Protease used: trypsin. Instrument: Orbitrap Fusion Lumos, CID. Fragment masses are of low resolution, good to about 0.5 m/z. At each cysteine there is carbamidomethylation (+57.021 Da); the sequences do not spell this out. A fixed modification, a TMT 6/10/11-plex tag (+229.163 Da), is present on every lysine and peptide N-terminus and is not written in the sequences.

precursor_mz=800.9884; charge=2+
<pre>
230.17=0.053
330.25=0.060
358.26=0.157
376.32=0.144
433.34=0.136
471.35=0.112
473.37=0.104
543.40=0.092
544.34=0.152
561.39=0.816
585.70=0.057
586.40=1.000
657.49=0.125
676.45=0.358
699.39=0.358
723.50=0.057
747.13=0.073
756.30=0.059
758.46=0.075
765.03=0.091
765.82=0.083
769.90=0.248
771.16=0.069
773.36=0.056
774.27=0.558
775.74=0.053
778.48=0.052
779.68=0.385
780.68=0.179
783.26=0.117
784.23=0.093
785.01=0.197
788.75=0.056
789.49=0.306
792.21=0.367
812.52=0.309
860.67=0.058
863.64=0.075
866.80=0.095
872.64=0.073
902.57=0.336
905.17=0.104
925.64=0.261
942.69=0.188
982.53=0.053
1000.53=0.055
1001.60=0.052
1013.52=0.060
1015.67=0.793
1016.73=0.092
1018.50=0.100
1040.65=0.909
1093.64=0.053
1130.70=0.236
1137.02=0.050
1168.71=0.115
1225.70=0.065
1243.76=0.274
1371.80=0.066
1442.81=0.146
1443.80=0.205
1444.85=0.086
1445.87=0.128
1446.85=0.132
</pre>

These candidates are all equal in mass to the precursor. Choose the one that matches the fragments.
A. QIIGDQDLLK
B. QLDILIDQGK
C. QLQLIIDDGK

Final answer: B, QLDILIDQGK. A count of matched b and y ions gives 7 for A, 18 for B and 8 for C.

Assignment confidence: secure, 99%
Peaks accounted for:
* 330.25 = a1
* 358.26 = b1
* 376.32 = y1
* 433.34 = y2
* 471.35 = b2
* 543.40 = y3-H2O
* 544.34 = y3-NH3
* 561.39 = y3
* 586.40 = b3
* 676.45 = y4
* 699.39 = b4
* 789.49 = y5
* 792.21 = prec-H2O^2
* 812.52 = b5
* 902.57 = y6
* 925.64 = b6
* 1015.67 = y7
* 1016.73 = y7 13C
* 1040.65 = b7
* 1130.70 = y8
* 1168.71 = b8
* 1225.70 = b9
* 1243.76 = y9